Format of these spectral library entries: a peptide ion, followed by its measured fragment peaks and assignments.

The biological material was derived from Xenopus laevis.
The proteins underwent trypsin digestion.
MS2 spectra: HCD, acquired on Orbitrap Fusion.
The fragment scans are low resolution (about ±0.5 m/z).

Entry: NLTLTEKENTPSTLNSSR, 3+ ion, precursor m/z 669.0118
<pre>
{129.1, 59}
{147.0, 14}
{159.2, 15}
{183.1, 12}
{187.1, 30}
{199.2, 12}
{200.1, 100} (a2)
{203.1, 15}
{225.1, 14}
{228.1, 33} (b2)
{240.0, 14}
{244.0, 13} (y2-H2O)
{311.3, 24}
{350.2, 29}
{355.0, 22}
{358.9, 35}
{359.9, 25}
{360.9, 37}
{422.2, 16}
{430.2, 18}
{431.0, 40}
{469.7, 16}
{477.3, 14}
{498.5, 19}
{525.3, 17} (b5-H2O)
{550.6, 18}
{554.9, 21}
{576.4, 20} (y5)
{587.2, 15}
{591.5, 21}
{651.2, 27}
{660.3, 35} (y6-NH3)
{665.1, 32} (b12++)
{677.3, 27} (y6)
{739.6, 19}
{755.9, 21}
{764.3, 39} (y7)
{782.2, 31} (y14++)
{782.9, 21}
{792.9, 23}
{830.1, 20}
{846.5, 20}
{861.4, 89} (y8)
{862.3, 56} (y8 isotope)
{889.4, 46} (y16++)
{890.3, 26}
{916.5, 12}
{920.4, 12}
{938.7, 12}
{962.3, 17} (y9)
{987.3, 19}
{988.2, 22}
{1002.4, 20}
{1044.5, 9}
{1049.8, 8}
{1058.4, 8} (y10-H2O)
{1076.6, 24} (y10)
{1077.5, 16} (y10 isotope)
{1100.5, 9}
{1102.4, 9}
{1145.5, 11}
{1156.2, 12}
{1172.4, 9}
{1182.8, 12}
{1202.4, 6}
{1205.5, 24} (y11)
{1206.4, 24}
{1214.9, 4}
{1261.6, 6}
{1288.7, 5}
{1310.2, 5}
{1316.8, 6}
{1333.4, 2} (y12)
{1343.5, 4}
{1445.6, 4} (y13-NH3)
{1452.8, 5}
{1461.3, 3}
{1462.5, 4}
{1463.6, 4}
{1499.9, 2}
{1555.5, 6}
{1563.4, 3}
{1564.6, 3}
{1573.8, 3}
</pre>
Assignment confidence: firm

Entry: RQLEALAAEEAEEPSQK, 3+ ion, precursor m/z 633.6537
<pre>
{129.2, 35} (a1 or y1-H2O)
{130.2, 10}
{136.1, 57}
{147.2, 24} (y1)
{173.1, 13}
{195.1, 10}
{201.1, 31}
{207.1, 37}
{214.1, 23}
{241.1, 25}
{242.2, 22}
{244.1, 36}
{357.3, 17}
{372.1, 15}
{389.2, 34}
{391.9, 25} (b7++)
{393.1, 53}
{394.7, 14} (y7++)
{441.1, 19}
{443.3, 14}
{454.5, 23}
{459.3, 69} (y4)
{460.2, 21} (y4 isotope)
{487.5, 26}
{527.2, 15} (b4)
{532.3, 18}
{570.3, 85} (y5-H2O or a5)
{577.4, 15}
{598.2, 35} (b5)
{599.3, 22}
{616.3, 100}
{617.3, 100}
{620.3, 17}
{711.4, 61} (b6)
{712.5, 27} (b6 isotope)
{782.4, 51} (b7)
{783.4, 23} (b7 isotope)
{788.3, 36} (y7)
{789.3, 17} (y7 isotope)
{803.2, 8}
{825.4, 10}
{846.4, 17}
{853.5, 36} (b8)
{854.5, 21} (b8 isotope)
{899.7, 10}
{904.7, 10}
{917.4, 27} (y8)
{918.4, 14} (y8 isotope)
{966.5, 11}
{982.6, 15} (b9)
{983.5, 20}
{1014.5, 6}
{1016.8, 13}
{1031.5, 38}
{1032.5, 15}
{1048.4, 6}
{1055.4, 6}
{1109.4, 4}
{1111.5, 5} (b10)
{1118.5, 5}
{1119.3, 6}
{1121.5, 4}
{1183.7, 4}
{1209.4, 2}
{1217.6, 3}
{1242.4, 3}
{1243.3, 2}
{1256.6, 3}
{1277.8, 3}
{1304.7, 2}
{1312.9, 2}
{1314.5, 1}
{1328.5, 1}
{1359.6, 1}
{1364.7, 1}
{1429.3, 1}
{1471.5, 1}
{1473.3, 2}
{1482.7, 2}
{1510.8, 2}
{1558.5, 2}
{1563.7, 1}
{1595.7, 1}
{1650.7, 2}
{1708.3, 1}
{1835.8, 1}
</pre>
Assignment confidence: firm

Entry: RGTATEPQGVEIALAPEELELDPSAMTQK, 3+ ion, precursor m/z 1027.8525
<pre>
{129.1, 20}
{136.1, 10}
{147.1, 9}
{157.0, 8}
{185.2, 7}
{199.2, 10}
{215.1, 8}
{227.1, 24}
{243.1, 8}
{244.1, 10} (b5++)
{257.1, 8} (y2-H2O)
{258.2, 10}
{314.2, 9}
{356.1, 26}
{358.2, 8}
{371.9, 8}
{376.1, 10} (y3)
{399.2, 6}
{427.1, 8}
{449.7, 19} (b9++)
{454.3, 6}
{469.2, 15}
{485.3, 11}
{499.3, 26} (b10++)
{507.2, 12} (y4)
{549.8, 9}
{550.6, 9}
{563.8, 93} (b11++)
{564.6, 16}
{598.2, 18} (b6-H2O)
{616.2, 27} (b6)
{620.1, 25}
{620.9, 46}
{647.5, 12}
{655.9, 53} (b13++)
{656.8, 10}
{712.4, 25} (b14++)
{748.4, 15}
{762.3, 100} (y7)
{763.2, 40} (y7 isotope)
{764.3, 22}
{794.4, 24} (y14++)
{825.5, 18}
{826.3, 24}
{877.2, 35} (y8)
{878.3, 16} (y8 isotope)
{879.3, 14}
{898.3, 21} (b9)
{974.3, 11}
{990.4, 19} (y9)
{991.4, 15} (y9 isotope)
{992.5, 11}
{997.4, 24} (b10)
{998.4, 9} (b10 isotope)
{1023.5, 10}
{1040.9, 9}
{1049.3, 8}
{1060.5, 8}
{1102.3, 10}
{1119.5, 21} (y10)
{1120.4, 13} (y10 isotope)
{1126.3, 51} (b11)
{1127.4, 30} (b11 isotope)
{1185.3, 10} (y22++)
{1232.5, 12} (y11)
{1233.6, 7}
{1239.6, 11} (b12)
{1240.8, 13}
{1262.4, 7}
{1264.8, 11}
{1310.5, 28} (b13)
{1311.6, 13} (b13 isotope)
{1312.7, 10}
{1355.1, 12}
{1391.9, 9}
{1395.5, 9}
{1423.7, 15} (b14)
{1424.7, 24}
{1466.5, 17}
{1494.6, 45} (b15)
{1495.6, 44} (b15 isotope)
{1496.7, 24}
{1539.8, 4}
{1569.5, 5} (y14-H2O)
{1587.6, 33} (y14)
{1588.6, 30} (y14 isotope)
{1589.6, 22}
{1590.6, 8}
{1622.7, 3}
{1649.6, 3}
{1658.4, 12}
{1659.6, 5}
{1660.6, 5}
{1670.6, 3}
{1712.8, 2}
{1715.1, 2}
{1773.8, 3}
{1817.4, 2}
{1846.1, 2}
{1860.7, 2}
</pre>
Assignment confidence: firm

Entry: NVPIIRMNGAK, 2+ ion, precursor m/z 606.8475
<pre>
{129.1, 25} (y1-H2O)
{130.1, 7}
{147.1, 12} (y1)
{169.0, 7}
{186.1, 64} (a2)
{187.2, 8}
{211.0, 3}
{214.1, 10} (b2)
{219.1, 9}
{242.1, 9}
{249.1, 3}
{275.2, 12} (y3)
{325.2, 3}
{332.2, 4}
{353.1, 3}
{388.2, 5}
{389.2, 3}
{391.5, 2}
{413.2, 3}
{427.2, 2}
{451.8, 2} (y8++)
{460.3, 2}
{491.9, 10}
{497.3, 2}
{500.4, 100} (y9++)
{501.3, 4}
{554.9, 9}
{588.3, 3}
{590.2, 3}
{598.5, 4}
{660.9, 2}
{662.6, 2}
{676.3, 3}
{758.3, 3}
{765.4, 2}
{772.3, 3}
{783.4, 2}
{789.4, 7} (y7)
{790.4, 2} (y7 isotope)
{825.4, 2}
{835.5, 2}
{853.4, 9}
{854.4, 6}
{871.3, 10}
{872.3, 5}
{902.4, 4} (y8)
{903.4, 4}
{935.5, 2}
{982.4, 6} (y9-NH3)
{983.4, 3} (y9-NH3 isotope)
{999.5, 64} (y9)
{1000.5, 49} (y9 isotope)
{1001.5, 3}
{1062.8, 1}
{1066.6, 2} (b10)
{1067.4, 2}
{1084.4, 1}
</pre>
Assignment confidence: firm

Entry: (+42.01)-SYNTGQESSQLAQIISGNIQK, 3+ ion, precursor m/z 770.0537
<pre>
{129.1, 62} (y1-H2O)
{130.1, 24}
{136.1, 74} (immonium Y)
{147.1, 19} (y1)
{173.1, 41}
{186.1, 15}
{200.1, 24}
{201.0, 31}
{257.3, 19}
{258.1, 23} (y2-NH3)
{275.1, 29} (y2)
{278.1, 27}
{313.2, 18}
{362.0, 15}
{375.2, 26}
{388.2, 15} (y3)
{389.2, 18}
{397.5, 15}
{407.1, 26} (b3)
{408.2, 21}
{445.5, 20}
{472.0, 36}
{481.1, 20}
{485.1, 20} (y4-NH3)
{508.1, 29} (b4)
{520.4, 20}
{524.4, 19}
{547.1, 29} (b5-H2O)
{556.5, 32}
{559.2, 51} (y5)
{600.4, 18}
{646.3, 75} (y6)
{647.2, 24} (y6 isotope)
{651.4, 15}
{675.0, 19}
{693.4, 31} (b6)
{741.1, 26}
{759.3, 100} (y7)
{760.3, 44} (y7 isotope)
{784.3, 42}
{804.0, 19}
{823.4, 22}
{865.7, 24}
{872.3, 50} (y8 or y16++)
{873.4, 24}
{891.3, 21} (b8-H2O)
{913.1, 18}
{943.4, 18}
{979.6, 17}
{983.3, 32}
{987.6, 18}
{993.9, 19}
{1000.4, 48} (y9)
{1001.3, 24} (y9 isotope)
{1049.1, 22}
{1071.5, 50} (y10)
{1072.4, 31} (y10 isotope)
{1094.5, 20}
{1106.3, 12} (b10-H2O)
{1107.5, 13}
{1128.7, 26}
{1129.6, 20}
{1178.7, 22}
{1184.6, 20} (y11)
{1205.6, 11}
{1208.3, 12}
{1217.6, 10}
{1230.0, 11}
{1235.1, 12}
{1252.6, 10}
{1302.9, 11}
{1303.6, 11}
{1312.1, 11}
{1338.7, 8}
{1365.8, 10}
{1372.8, 8}
{1433.5, 4}
{1435.0, 4}
{1442.4, 6}
{1454.4, 5}
{1468.3, 4}
{1487.8, 4}
{1505.4, 8}
{1529.8, 4}
{1540.8, 5}
{1546.9, 6}
{1556.4, 9}
{1571.4, 5}
{1601.8, 5}
{1628.4, 3}
{1630.4, 8}
{1641.8, 4}
{1666.5, 4}
{1674.6, 3}
{1703.1, 3}
{1741.8, 2}
{1754.8, 2}
{1756.9, 6}
{1944.4, 2}
{1958.1, 2}
</pre>
Assignment confidence: firm

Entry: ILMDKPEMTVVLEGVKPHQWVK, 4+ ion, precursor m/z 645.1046
<pre>
{129.1, 100} (y1-H2O)
{130.1, 25}
{136.1, 24}
{147.1, 23} (y1)
{175.1, 17}
{199.1, 81} (a2)
{200.2, 15}
{226.2, 19}
{227.1, 48} (b2)
{244.1, 31}
{246.1, 13} (y2)
{258.1, 13}
{300.1, 9}
{342.0, 9}
{359.9, 11}
{379.3, 11}
{389.4, 11}
{398.9, 12}
{402.3, 13}
{427.1, 12}
{432.0, 13} (y3)
{441.0, 15} (y11+++)
{445.9, 11}
{488.2, 14}
{503.9, 18}
{539.9, 18} (y9++)
{558.4, 15}
{587.8, 18}
{589.3, 16}
{595.4, 15} (b16+++ or y10-H2O++)
{604.3, 20} (y10++)
{660.2, 29}
{661.2, 24}
{710.7, 29} (y12++)
{741.1, 25}
{778.4, 20}
{784.8, 55} (y20+++)
{794.3, 40} (y6)
{795.4, 31}
{815.4, 15}
{822.7, 59}
{834.5, 15}
{845.2, 21}
{846.5, 16}
{878.2, 17}
{915.6, 18}
{923.4, 14}
{980.2, 14} (y17-H2O++)
{989.2, 46} (y17++)
{989.8, 17}
{990.5, 24}
{1003.3, 11}
{1023.1, 10}
{1027.4, 10}
{1047.4, 13}
{1053.4, 8} (y18++)
{1078.6, 14} (y9)
{1111.5, 7}
{1120.6, 9}
{1123.0, 8}
{1144.5, 7}
{1177.4, 6}
{1189.4, 8} (y10-H2O)
{1207.6, 7} (y10)
{1208.4, 9}
{1228.3, 4}
{1257.5, 6} (b11)
{1261.6, 4}
{1268.8, 4}
{1320.7, 7} (y11)
{1321.8, 5} (y11 isotope)
{1322.6, 3}
{1326.5, 4}
{1341.2, 4}
{1349.2, 3}
{1415.4, 3}
{1419.7, 4} (y12)
{1420.7, 6}
{1421.5, 3}
{1443.7, 3}
{1493.1, 4}
{1524.5, 2}
{1534.5, 2}
{1541.6, 2}
{1546.7, 2}
{1550.8, 2}
{1557.1, 1}
{1614.6, 1}
{1621.0, 3}
{1692.9, 2}
{1754.9, 2}
</pre>
Assignment confidence: firm